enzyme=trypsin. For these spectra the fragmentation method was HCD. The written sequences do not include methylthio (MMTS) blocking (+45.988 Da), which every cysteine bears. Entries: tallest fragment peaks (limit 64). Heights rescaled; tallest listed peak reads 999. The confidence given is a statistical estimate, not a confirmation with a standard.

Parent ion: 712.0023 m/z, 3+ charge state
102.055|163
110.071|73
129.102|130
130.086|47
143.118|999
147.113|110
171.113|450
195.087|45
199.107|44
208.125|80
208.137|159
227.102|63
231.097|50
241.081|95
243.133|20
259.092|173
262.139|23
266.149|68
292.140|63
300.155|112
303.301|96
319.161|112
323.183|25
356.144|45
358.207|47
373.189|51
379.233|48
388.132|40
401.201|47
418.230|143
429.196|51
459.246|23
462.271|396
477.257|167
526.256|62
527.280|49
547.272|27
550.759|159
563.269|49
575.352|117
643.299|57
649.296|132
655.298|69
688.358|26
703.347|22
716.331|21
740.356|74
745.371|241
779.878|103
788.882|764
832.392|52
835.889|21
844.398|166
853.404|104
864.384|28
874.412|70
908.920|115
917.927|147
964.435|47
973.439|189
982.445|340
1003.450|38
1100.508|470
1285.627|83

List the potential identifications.
GLEEEPGHGKPEEPTEVGDK
Reliability: 99%

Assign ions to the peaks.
{"y1": 147.113, "y2": 262.139, "y3": 319.161, "y4": 418.230, "y5": 547.272, "y7": 745.371, "y7^2": 373.189, "y8": 874.412, "y9": 1003.450, "y10": 1100.508, "y10^2": 550.759, "y12": 1285.627, "y14^2": 740.356, "y15^2": 788.882, "y16^2": 853.404, "y17^2": 917.927, "y18^2": 982.445, "b2": 171.113, "b3": 300.155, "b4": 429.196, "b6": 655.298, "y1-H2O": 129.102, "y1-NH3": 130.086, "y4-NH3": 401.201, "y15-H2O^2": 779.878, "y16-H2O^2": 844.398, "y17-H2O^2": 908.920, "y18-H2O^2": 973.439, "a2": 143.118, "int GH": 195.087, "int PT": 199.107, "int EP": 227.102, "int TE": 231.097, "int EE-H2O": 241.081, "int LE": 243.133, "int EE": 259.092, "int PGH": 292.140, "int HGK": 323.183, "int EEP": 356.144, "int EEE": 388.132, "int PGHGK": 477.257, "imm E": 102.055, "imm H": 110.071}

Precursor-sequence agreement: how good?
Referenced to the computed m/z of 712.0027, the error is -0.5 ppm.